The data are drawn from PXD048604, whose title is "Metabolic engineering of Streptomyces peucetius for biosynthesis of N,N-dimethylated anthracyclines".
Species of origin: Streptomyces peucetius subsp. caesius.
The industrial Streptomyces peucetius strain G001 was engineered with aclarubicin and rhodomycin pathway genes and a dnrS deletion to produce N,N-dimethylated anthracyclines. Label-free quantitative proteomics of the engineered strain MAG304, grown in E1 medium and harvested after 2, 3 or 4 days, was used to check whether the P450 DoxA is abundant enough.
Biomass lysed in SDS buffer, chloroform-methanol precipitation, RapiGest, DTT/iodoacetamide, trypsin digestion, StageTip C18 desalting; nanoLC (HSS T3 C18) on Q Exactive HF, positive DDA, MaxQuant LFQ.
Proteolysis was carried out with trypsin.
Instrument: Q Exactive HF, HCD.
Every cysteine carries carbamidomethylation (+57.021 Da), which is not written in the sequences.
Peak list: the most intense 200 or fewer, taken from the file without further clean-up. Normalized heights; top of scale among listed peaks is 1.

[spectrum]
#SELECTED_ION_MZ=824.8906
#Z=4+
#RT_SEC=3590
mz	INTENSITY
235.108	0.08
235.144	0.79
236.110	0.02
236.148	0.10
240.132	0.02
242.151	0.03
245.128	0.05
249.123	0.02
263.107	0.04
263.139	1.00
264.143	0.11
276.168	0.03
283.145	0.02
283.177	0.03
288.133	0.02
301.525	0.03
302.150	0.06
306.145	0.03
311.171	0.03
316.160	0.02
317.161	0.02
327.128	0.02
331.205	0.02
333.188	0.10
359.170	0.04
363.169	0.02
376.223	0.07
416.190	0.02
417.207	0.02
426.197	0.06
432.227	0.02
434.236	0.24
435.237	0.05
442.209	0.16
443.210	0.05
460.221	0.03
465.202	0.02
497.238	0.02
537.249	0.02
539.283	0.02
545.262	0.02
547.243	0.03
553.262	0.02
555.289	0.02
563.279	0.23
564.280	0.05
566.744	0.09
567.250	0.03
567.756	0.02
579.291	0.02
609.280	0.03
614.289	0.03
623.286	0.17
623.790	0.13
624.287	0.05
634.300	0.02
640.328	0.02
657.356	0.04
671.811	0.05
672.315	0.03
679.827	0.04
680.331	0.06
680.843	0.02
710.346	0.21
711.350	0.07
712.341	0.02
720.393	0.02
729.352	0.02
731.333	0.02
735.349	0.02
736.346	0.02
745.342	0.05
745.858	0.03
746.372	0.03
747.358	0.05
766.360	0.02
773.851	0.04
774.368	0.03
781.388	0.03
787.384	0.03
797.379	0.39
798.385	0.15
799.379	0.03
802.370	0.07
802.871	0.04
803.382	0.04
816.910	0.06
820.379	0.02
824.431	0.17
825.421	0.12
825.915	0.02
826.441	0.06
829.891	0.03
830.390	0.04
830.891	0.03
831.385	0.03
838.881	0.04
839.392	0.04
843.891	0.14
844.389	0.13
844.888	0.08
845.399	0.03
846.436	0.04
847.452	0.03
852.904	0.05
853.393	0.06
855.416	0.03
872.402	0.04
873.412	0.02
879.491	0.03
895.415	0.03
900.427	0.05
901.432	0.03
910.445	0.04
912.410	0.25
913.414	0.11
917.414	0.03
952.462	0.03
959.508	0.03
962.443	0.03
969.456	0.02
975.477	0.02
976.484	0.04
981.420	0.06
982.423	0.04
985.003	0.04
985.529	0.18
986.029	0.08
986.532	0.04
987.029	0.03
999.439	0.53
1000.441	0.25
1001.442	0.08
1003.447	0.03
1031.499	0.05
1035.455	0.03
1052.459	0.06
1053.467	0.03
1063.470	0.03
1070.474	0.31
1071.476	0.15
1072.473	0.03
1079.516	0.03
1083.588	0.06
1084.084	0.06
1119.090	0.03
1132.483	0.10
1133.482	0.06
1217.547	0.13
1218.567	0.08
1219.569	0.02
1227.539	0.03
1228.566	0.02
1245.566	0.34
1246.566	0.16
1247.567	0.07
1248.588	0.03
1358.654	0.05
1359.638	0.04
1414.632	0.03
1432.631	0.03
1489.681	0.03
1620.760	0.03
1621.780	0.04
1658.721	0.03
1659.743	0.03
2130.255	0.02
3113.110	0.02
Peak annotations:
263.139  b2+
235.144  a2+
999.439  y9+
797.379  y7+
1070.474  y10+
1000.441  y9+ iso1
912.410  y8+
434.236  y4+
563.279  y5+
710.346  y6+
798.385  y7+ iso1
1071.476  y10+ iso1
1217.547  y11+
264.143  b2+ iso1
913.414  y8+ iso1
333.188  y3+
236.148  a2+ iso1
235.108  int SF
1001.442  y9+ iso2
376.223  b3+
711.350  y6+ iso1
1052.459  y10-H2O+
426.197  int PGGVD
302.150  int PFG
981.420  y9-H2O+
564.280  y5+ iso1
435.237  y4+ iso1
745.342  b14-H2O++
1031.499  b20-H2O++
245.128  b2-H2O+
838.881  y16++
982.423  y9-H2O+ iso1
359.170  int PFGG
1432.631  y14+
1659.743  y16-NH3+
311.171  int PGGV
895.415  y17++
1072.473  y10+ iso2
460.221  b13+++
1414.632  y14-H2O+
1053.467  y10-H2O+ iso1
306.145  int GTF
952.462  b18-H2O++
1489.681  b14-H2O+
609.280  y11++
276.168  y2+
288.133  int GTF-H2O
820.379  precursor-H2O++++
249.123  int TF
545.262  y5-H2O+
497.238  int PGGVDA
465.202  int SFET
417.207  y4-NH3+
363.169  int FGGT
316.160  y3-NH3+
236.110  int SF iso1
Putative peptide: YVIPGGVDAHTHMELPFGGTFASDSFETGTR (99%)
Formula: C147H214N38O47S
Precursor mass error: +2.7 ppm
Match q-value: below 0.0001
Observed mass: 3295.533 Da
Residues whose order the peaks leave open: Y1-V2, P4-M13, P16-F17, G18-T20, T30-R31